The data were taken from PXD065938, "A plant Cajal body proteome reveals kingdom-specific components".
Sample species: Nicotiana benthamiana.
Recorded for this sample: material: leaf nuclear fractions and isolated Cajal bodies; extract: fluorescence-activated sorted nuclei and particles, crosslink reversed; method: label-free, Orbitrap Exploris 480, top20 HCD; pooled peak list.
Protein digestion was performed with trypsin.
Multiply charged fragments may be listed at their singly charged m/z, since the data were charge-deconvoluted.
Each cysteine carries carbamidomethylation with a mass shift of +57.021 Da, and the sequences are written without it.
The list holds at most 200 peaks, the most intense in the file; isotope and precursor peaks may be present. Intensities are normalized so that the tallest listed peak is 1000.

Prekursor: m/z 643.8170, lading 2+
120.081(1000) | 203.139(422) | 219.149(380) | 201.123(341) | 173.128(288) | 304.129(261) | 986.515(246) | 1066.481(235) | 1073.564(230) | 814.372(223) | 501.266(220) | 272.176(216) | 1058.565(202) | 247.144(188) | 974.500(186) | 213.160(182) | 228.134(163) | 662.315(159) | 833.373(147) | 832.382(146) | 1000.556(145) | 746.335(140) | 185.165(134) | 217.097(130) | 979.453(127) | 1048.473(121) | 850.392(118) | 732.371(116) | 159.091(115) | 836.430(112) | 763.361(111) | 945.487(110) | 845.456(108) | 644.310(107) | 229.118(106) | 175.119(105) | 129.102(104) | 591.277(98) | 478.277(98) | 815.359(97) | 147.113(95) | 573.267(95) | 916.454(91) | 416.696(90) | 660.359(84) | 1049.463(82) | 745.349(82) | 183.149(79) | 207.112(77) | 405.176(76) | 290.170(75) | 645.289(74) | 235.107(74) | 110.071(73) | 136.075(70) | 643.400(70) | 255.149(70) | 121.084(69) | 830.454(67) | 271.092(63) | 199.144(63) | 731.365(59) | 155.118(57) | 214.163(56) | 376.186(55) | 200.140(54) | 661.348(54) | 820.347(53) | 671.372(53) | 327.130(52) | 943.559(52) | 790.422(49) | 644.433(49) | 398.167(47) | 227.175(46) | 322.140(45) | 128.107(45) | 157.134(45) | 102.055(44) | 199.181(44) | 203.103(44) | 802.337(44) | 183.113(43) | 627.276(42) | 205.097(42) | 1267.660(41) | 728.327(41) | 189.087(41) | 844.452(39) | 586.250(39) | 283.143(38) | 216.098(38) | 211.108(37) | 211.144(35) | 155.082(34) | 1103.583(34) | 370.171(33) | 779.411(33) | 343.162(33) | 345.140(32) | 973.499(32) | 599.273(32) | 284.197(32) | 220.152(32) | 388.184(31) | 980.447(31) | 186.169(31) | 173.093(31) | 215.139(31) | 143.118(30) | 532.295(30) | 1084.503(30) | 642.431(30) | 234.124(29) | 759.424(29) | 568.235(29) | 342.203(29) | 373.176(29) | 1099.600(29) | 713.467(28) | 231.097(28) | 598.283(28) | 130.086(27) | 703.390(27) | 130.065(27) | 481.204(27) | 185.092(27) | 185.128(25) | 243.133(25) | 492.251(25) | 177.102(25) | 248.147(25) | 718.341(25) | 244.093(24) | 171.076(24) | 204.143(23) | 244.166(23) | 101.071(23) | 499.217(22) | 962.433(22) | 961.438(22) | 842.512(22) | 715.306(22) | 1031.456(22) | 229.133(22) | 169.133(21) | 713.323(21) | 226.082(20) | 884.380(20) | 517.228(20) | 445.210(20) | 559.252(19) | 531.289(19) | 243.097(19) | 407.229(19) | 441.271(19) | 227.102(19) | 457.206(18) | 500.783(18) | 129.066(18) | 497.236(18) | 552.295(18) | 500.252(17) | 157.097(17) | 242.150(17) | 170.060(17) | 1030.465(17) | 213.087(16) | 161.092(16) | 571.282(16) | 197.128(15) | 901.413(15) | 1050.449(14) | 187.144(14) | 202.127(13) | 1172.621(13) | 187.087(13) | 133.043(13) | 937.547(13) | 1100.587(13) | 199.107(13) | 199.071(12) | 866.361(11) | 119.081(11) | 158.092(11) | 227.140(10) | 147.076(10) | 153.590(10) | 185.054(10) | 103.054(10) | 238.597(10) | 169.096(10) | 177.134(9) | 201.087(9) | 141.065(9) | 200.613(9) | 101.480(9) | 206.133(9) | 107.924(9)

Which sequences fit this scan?
FVENTATSFSLA
Certainty: 99%
Other candidates: none found

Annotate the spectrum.
102.055 (imm(E)) | 120.081 (imm(F)) | 121.084 (imm(F) isotope) | 185.128 (y_2-H2O) | 203.139 (y_2) | 204.143 (y_2 isotope) | 219.149 (a_2) | 220.152 (a_2 isotope) | 229.133 (b_2-H2O) | 247.144 (b_2) | 248.147 (b_2 isotope) | 290.170 (y_3) | 304.129 (int. SFS-H2O) | 322.140 (int. SFS) | 327.130 (int. ENT-H2O) | 343.162 (int. VEN) | 345.140 (int. ENT) | 376.186 (b_3) | 388.184 (int. NTAT) | 573.267 (b_5-H2O) | 591.277 (b_5) | 662.315 (b_6) | 745.349 (b_7-H2O) | 746.335 (b_7-NH3) | 763.361 (b_7) | 832.382 (b_8-H2O) | 833.373 (b_8-NH3) | 850.392 (b_8) | 979.453 (b_9-H2O) | 1066.481 (b_10-H2O) | 1084.503 (b_10)

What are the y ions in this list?
y2 and y3.

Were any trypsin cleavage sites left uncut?
The peptide contains none.

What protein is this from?
Oxygen-evolving enhancer protein 2-2, chloroplastic (PSBP2, P18212, Nicotiana tabacum), residues 254 to 265; the same sequence is also encoded elsewhere (other genes: 3).

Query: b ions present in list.
b2, b3, b5, b6, b7, b8 and b10.